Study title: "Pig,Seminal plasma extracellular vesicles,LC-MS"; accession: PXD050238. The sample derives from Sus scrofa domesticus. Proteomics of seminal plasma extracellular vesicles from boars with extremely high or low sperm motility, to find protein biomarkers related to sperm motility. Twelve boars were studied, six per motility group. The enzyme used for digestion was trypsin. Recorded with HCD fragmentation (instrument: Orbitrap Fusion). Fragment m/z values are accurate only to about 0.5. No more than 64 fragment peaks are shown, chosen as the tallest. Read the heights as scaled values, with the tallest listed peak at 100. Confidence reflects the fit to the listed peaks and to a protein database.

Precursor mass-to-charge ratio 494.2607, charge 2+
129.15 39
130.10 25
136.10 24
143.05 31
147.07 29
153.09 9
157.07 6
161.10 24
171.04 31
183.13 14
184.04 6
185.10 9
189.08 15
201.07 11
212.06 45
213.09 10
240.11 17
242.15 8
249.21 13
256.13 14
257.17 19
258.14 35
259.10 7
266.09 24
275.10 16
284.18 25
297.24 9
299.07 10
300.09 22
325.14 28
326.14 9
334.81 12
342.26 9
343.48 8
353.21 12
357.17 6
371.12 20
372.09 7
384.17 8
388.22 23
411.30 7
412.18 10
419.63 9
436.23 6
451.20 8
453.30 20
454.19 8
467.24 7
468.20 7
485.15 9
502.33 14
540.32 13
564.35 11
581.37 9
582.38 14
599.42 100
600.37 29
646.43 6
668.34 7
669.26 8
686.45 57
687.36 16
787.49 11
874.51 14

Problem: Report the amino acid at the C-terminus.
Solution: Lysine, symbol K.

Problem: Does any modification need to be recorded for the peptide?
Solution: Yes, it has acetylation on the N-terminus.

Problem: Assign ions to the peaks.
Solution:
mz,ion
129.15,y(1)-H2O
147.07,y(1)
183.13,b(2)-H2O
201.07,b(2)
257.17,y(2)-H2O
258.14,y(2)-NH3
275.10,y(2)
284.18,b(3)-H2O
371.12,b(4)-H2O or y(3)-NH3
388.22,y(3)
468.20,b(5)-H2O
502.33,y(4)
582.38,y(5)-NH3 or b(6)-H2O
599.42,y(5)
668.34,y(6)-H2O
669.26,y(6)-NH3
686.45,y(6)
687.36,y(6) iso1
787.49,y(7)
874.51,y(8)

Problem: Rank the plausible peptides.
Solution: {"(+42.01)-ASTSPNLQK": "99%"}

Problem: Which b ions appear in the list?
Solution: b2.

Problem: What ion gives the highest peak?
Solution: The ion y(5) gives the peak at m/z 599.42; it corresponds to the last 5 residues (PNLQK), charge 1+.